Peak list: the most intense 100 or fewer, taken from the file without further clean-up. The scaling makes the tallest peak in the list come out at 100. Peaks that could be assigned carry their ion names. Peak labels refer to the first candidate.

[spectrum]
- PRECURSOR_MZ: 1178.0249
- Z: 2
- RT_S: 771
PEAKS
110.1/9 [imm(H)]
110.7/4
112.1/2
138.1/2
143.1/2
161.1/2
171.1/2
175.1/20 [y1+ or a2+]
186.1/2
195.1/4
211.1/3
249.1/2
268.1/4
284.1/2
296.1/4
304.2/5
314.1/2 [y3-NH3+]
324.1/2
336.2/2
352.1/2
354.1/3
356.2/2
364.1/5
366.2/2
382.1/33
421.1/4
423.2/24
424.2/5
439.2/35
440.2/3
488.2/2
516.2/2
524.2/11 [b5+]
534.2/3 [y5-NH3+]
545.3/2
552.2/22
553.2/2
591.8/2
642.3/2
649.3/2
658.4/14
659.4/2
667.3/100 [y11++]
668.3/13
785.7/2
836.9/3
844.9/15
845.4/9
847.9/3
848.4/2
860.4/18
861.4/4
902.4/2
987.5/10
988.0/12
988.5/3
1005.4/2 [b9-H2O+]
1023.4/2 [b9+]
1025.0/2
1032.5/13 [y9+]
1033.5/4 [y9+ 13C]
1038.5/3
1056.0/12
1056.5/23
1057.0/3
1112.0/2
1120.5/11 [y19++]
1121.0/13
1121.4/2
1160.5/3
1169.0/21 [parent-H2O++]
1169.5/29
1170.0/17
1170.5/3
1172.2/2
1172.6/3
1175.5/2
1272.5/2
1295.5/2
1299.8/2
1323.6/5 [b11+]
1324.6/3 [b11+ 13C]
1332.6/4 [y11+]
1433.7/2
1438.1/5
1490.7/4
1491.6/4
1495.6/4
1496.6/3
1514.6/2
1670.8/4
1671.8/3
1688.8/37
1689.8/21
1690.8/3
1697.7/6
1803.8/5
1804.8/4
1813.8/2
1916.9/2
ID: DSGTYQGQWYHGMRHGYGVR [80%]

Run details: Derived from Apis mellifera. Recorded for this sample: material: sperm; time: adult male, 2-3 weeks after emergence; method: MudPIT, strong cation exchange then C18, Agilent QTOF. The protease used was trypsin. Expect fragment mass errors of up to 0.5 m/z.